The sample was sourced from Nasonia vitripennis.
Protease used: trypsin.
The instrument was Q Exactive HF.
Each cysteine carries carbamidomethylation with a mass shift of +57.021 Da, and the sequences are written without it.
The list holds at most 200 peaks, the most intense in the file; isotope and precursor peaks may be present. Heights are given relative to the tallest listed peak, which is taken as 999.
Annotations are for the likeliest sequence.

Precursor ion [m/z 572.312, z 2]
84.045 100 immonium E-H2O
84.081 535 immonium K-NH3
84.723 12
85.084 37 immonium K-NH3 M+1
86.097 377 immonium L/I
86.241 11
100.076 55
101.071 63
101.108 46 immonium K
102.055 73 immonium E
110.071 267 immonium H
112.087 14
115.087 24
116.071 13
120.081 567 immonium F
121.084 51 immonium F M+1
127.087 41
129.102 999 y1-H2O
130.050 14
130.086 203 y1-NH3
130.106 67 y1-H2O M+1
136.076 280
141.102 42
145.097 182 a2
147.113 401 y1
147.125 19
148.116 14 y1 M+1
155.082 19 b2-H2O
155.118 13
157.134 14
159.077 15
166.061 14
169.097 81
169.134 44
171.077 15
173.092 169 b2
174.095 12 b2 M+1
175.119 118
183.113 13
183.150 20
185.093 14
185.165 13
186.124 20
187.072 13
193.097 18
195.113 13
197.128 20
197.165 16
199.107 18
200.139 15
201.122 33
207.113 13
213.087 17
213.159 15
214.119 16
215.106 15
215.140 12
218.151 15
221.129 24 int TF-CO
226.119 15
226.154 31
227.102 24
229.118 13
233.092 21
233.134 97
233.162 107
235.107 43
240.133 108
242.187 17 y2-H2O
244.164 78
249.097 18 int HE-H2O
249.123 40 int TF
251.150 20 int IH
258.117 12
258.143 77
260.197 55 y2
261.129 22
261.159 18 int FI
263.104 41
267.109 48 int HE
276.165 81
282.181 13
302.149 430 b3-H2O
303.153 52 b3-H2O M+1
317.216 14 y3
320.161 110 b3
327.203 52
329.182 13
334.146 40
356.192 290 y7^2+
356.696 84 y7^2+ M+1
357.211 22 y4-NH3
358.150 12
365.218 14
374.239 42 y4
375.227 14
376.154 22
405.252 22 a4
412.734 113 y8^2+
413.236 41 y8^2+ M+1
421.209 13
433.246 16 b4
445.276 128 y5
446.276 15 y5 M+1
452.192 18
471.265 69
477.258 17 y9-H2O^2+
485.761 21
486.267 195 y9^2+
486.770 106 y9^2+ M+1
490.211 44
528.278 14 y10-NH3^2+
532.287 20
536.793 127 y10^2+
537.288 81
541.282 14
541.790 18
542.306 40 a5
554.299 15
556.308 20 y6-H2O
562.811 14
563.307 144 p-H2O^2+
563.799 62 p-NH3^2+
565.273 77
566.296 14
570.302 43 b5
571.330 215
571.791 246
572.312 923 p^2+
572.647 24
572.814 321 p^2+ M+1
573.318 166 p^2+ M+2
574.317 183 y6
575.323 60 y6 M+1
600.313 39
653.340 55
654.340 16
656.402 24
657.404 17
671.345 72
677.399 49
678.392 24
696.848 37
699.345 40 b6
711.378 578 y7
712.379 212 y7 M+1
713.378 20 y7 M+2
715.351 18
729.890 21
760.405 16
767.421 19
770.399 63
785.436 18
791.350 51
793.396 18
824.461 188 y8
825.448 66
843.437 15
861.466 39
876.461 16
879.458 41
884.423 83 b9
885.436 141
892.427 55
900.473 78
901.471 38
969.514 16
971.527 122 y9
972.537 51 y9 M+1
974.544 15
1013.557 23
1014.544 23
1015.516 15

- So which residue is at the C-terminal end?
  K = lysine.

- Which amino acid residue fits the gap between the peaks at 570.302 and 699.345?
  Delta = 129.043; match: glutamate (E) (residue mass 129.043).

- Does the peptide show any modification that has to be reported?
  No, nothing to report.

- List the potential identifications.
  ATFIHEAGGIK (99%)